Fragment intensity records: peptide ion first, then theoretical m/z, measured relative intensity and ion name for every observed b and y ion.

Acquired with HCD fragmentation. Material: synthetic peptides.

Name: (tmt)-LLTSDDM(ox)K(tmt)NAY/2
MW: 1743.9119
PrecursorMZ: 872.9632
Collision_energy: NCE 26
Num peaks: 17
343.25 52 b1
456.34 44 b2
557.39 26 b3
644.42 11 b4
689.89 19 b8(2+)
724.42 14 y4
746.91 32 b9(2+)
759.45 72 b5
782.43 77 b10(2+)
871.45 52 y5
874.47 100 b6
986.48 24 y6
1021.51 5 b7
1101.51 9 y7
1188.54 20 y8
1289.59 28 y9
1402.67 33 y10

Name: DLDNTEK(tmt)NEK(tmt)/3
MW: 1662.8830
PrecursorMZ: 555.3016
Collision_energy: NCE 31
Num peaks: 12
229.12 29 b2
344.15 11 b3
376.28 43 y1
488.81 57 y4(2+)
505.32 19 y2
523.27 7 b7(2+)
553.33 57 y5(2+)
559.24 8 b5
603.86 41 y6(2+)
619.36 40 y3
660.88 44 y7(2+)
718.39 100 y8(2+)

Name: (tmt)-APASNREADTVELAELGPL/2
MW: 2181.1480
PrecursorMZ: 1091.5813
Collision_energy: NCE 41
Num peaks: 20
229.15 98 y2
286.18 26 y3
301.21 70 b1
469.30 13 b3
556.33 5 b4
571.29 65 b9(2+)
621.82 20 b10(2+)
670.37 6 b5
671.35 16 b11(2+)
735.87 100 b12(2+)
792.41 41 b13(2+)
813.92 7 y15(2+)
826.47 3 b6
827.93 33 b14(2+)
892.45 17 b15(2+)
892.95 7 y17(2+)
955.52 4 b7
1141.58 33 b9
1470.74 9 b12
1626.83 5 y15

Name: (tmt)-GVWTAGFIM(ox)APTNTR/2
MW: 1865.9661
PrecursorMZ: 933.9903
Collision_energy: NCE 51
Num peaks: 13
175.12 40 y1
276.17 7 y2
287.19 100 b1
386.26 62 b2
390.21 15 y3
491.26 3 y4
572.34 21 b3
588.31 7 y5
659.35 6 y6
673.39 16 b4
744.42 9 b5
801.45 19 b6
948.51 3 b7

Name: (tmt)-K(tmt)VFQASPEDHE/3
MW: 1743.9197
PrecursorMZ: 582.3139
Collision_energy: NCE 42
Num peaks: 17
148.06 10 y1
285.12 52 y2
294.22 27 b1(2+)
343.75 32 b2(2+)
400.15 14 y3
417.29 54 b3(2+)
481.32 100 b4(2+)
516.83 67 b5(2+)
560.35 42 b6(2+)
587.43 24 b1
626.24 11 y5
673.40 7 b8(2+)
686.50 11 b2
730.91 17 b9(2+)
833.56 10 b3
961.62 13 b4
1032.66 6 b5

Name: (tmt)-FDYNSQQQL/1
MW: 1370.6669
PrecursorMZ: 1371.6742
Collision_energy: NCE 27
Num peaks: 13
377.24 20 b1
388.22 3 y3
492.27 84 b2
516.28 1 y4
603.31 2 y5
655.33 38 b3
769.37 63 b4
856.40 50 b5
880.42 4 y7
984.46 87 b6
995.44 4 y8
1112.52 100 b7
1240.58 89 b8

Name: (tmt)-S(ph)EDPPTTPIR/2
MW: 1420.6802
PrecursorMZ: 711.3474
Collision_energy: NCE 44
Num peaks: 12
175.12 24 y1
288.20 1 y2
385.26 11 y3
391.23 1 y7(2+)
397.17 3 b1
486.30 4 y4
526.21 1 b2
587.35 2 y5
641.24 15 b3
684.40 7 y6
738.29 2 b4
781.46 100 y7

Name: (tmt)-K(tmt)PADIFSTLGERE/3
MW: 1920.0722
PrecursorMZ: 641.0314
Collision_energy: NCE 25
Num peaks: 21
148.06 7 y1
294.22 23 b1(2+)
304.16 7 y2
378.26 6 b3(2+)
435.78 100 b4(2+)
490.23 8 y4
492.32 19 b5(2+)
565.85 20 b6(2+)
587.43 7 b1
603.31 7 y5
609.37 11 b7(2+)
659.89 12 b8(2+)
667.83 8 y12(2+)
704.36 5 y6
716.43 11 b9(2+)
744.94 8 b10(2+)
791.39 11 y7
809.47 19 b11(2+)
938.46 10 y8
1051.54 34 y9
1334.66 10 y12

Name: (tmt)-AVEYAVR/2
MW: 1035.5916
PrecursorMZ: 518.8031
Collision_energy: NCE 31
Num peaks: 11
175.12 80 y1
274.19 2 y2
301.21 16 b1
400.28 11 b2
508.29 28 y4
529.32 38 b3
637.33 9 y5
692.38 35 b4
736.40 19 y6
763.42 100 b5
862.49 43 b6

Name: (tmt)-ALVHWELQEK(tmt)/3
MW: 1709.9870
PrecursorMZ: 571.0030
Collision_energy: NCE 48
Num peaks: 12
301.21 49 b1
325.71 16 b4(2+)
376.28 24 y1
414.29 100 b2
418.75 4 b5(2+)
483.27 4 b6(2+)
505.32 15 y2
513.36 90 b3
633.38 7 y3
650.42 15 b4
746.46 5 y4
875.50 2 y5

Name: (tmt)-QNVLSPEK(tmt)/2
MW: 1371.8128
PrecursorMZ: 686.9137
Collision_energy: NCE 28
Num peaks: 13
358.23 62 b1
376.28 62 y1
472.27 45 b2
505.32 8 y2
571.34 69 b3
602.37 100 y3
684.42 74 b4
689.40 92 y4
771.46 67 b5
802.49 60 y5
901.56 19 y6
997.55 21 b7
1015.60 31 y7

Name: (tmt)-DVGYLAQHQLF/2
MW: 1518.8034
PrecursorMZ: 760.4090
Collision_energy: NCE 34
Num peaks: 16
166.09 15 y1
279.17 2 y2
345.20 27 b1
407.23 3 y3
444.27 13 b2
501.29 17 b3
544.29 13 y4
557.30 62 b8(2+)
621.33 100 b9(2+)
664.35 63 b4
677.87 21 b10(2+)
743.38 3 y6
777.43 59 b5
848.47 61 b6
976.53 93 b7
1113.59 6 b8

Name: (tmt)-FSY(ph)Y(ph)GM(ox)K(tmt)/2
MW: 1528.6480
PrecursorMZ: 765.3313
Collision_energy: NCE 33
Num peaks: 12
376.28 81 y1
377.24 100 b1
464.27 35 b2
523.31 5 y2
577.22 4 y6(2+)
580.33 8 y3
823.36 6 y4
950.33 11 b4
1007.35 12 b5
1066.39 5 y5
1153.42 20 y6
1154.39 13 b6

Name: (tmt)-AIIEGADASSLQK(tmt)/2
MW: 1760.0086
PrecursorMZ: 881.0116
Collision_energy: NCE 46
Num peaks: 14
301.21 100 b1
376.28 14 y1
414.29 50 b2
504.33 7 y2
527.38 14 b3
617.42 3 y3
656.42 9 b4
704.45 2 y4
713.44 6 b5
784.48 2 b6
791.48 1 y5
862.52 1 y6
899.50 6 b7
970.54 1 b8